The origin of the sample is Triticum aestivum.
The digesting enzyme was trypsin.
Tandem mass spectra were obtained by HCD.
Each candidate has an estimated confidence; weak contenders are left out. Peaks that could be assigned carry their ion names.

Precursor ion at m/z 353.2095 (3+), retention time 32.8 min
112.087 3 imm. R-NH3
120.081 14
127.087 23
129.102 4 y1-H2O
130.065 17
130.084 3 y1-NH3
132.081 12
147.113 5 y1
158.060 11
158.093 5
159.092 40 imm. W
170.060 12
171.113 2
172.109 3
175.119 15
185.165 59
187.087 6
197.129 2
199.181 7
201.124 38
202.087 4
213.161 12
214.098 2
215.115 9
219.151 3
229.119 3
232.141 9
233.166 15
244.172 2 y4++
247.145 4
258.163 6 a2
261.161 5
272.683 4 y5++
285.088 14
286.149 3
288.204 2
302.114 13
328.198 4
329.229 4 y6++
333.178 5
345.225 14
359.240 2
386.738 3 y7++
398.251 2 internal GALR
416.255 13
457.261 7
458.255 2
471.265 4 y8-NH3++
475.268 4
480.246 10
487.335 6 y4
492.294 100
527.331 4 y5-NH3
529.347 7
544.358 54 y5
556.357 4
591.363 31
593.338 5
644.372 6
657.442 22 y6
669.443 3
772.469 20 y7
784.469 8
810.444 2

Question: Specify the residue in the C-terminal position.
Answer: Lysine, written K.

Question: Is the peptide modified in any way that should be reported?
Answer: None to report.

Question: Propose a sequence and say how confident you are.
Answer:
* VWDIGALRK (prob. 98%)

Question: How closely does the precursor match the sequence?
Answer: Calculated m/z: 353.2099; error: -1.3 ppm.